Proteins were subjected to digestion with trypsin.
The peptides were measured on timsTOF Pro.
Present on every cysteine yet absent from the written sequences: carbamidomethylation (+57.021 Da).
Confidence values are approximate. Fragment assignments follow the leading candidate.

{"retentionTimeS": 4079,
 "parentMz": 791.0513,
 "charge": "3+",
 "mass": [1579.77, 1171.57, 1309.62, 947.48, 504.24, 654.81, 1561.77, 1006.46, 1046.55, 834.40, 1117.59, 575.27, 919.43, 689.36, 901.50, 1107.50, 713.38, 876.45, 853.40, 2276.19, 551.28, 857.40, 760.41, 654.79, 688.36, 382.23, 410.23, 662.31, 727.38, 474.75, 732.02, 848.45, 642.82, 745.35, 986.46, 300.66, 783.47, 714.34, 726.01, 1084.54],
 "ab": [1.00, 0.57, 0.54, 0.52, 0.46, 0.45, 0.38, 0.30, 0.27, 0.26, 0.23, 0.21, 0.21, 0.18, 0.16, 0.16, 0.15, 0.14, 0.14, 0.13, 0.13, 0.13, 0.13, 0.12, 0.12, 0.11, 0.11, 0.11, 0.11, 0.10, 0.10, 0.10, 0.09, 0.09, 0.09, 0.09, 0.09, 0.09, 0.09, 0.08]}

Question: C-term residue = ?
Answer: Lysine (K).

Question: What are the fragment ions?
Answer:
y_4: 504.24
y_5 +A: 575.27
y_6 +L: 688.36
y_8 +CA: 919.43
y_9 +S: 1006.46
y_10 +T: 1107.50
b_7: 713.38
b_8 +Y: 876.45
b_9 +A: 947.48
b_10 +V: 1046.55
b_11 +A: 1117.59
y_12-NH3^2: 654.79
a_8: 848.45

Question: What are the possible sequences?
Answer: LPSLTNSYAVAM(ox)TSCALANENK, probability 99%

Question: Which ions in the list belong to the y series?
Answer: y4, y5, y6, y8, y9 and y10.

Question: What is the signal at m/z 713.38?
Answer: The ion b_7 gives the peak at m/z 713.38; it corresponds to the first 7 residues (LPSLTNS), charge 1+.

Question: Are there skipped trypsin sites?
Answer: Missed cleavages: none.